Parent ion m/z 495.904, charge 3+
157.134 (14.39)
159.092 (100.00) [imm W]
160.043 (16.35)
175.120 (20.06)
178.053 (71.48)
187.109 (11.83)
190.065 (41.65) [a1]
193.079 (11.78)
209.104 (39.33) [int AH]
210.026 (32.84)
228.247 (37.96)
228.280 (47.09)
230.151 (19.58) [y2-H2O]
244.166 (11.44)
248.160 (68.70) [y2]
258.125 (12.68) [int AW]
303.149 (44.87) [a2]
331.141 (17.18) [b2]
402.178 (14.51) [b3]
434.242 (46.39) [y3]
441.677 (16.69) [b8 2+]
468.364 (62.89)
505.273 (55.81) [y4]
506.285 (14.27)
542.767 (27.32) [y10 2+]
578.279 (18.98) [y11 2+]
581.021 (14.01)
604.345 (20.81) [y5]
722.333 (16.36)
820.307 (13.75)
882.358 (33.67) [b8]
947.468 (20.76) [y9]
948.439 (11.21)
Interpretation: [Carbamidomethyl]-C[Carbamidomethyl]LAHNGGDVAWTK
ID confidence: favoured
Measured neutral mass: 1484.690 Da

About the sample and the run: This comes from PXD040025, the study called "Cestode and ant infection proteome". The sample under study is from Temnothorax nylanderi. The protease here was trypsin. Tandem mass spectra were obtained on Q Exactive HF by means of HCD fragmentation.